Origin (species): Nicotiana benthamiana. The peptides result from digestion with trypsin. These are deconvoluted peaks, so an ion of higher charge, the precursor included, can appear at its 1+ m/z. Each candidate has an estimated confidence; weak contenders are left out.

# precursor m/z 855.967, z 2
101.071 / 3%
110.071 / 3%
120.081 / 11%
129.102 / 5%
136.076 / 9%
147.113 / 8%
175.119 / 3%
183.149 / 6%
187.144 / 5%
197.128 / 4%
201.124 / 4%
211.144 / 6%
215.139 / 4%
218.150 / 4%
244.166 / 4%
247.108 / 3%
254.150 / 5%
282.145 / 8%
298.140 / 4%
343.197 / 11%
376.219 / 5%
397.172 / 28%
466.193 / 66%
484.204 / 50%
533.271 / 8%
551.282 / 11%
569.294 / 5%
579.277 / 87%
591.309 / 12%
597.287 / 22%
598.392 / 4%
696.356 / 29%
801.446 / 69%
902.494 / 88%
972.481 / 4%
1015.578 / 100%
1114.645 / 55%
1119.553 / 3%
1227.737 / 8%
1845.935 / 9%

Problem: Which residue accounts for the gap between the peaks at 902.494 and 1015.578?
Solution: The two peaks differ by 113.084; this matches leucine or isoleucine (L/I), residue mass 113.084.

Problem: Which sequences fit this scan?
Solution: [Gln->pyro-Glu]-QGLDSLVITPISQASAK - 0.99

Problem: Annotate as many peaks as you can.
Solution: y1 (147.113); y2 (218.150); y4 (376.219); y6 (591.309); y8 (801.446); y9 (902.494); y10 (1015.578); y11 (1114.645); y12 (1227.737); b3 (282.145); b4 (397.172); b5 (484.204); b6 (597.287); b7 (696.356); y1-H2O (129.102); y2-NH3 (201.124); b5-H2O (466.193); b6-H2O (579.277); a3 (254.150); a6 (569.294); internal PI-CO (183.149); internal IT-CO (187.144); internal IT-H2O (197.128); internal PI (211.144); internal IT (215.139); Q immonium (101.071)

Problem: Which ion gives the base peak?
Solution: m/z 1015.578 is y10: the last 10 residues (ITPISQASAK), charge 1+.

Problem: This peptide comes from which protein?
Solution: RNA helicase (LOC104221588, A0A1U7W9P5, Nicotiana sylvestris), residues 865 to 881; it is shared, with other genes numbering 2.

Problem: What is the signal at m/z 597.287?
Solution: The signal at m/z 597.287 corresponds to b6, namely the first 6 residues (QGLDSL), charge 1+.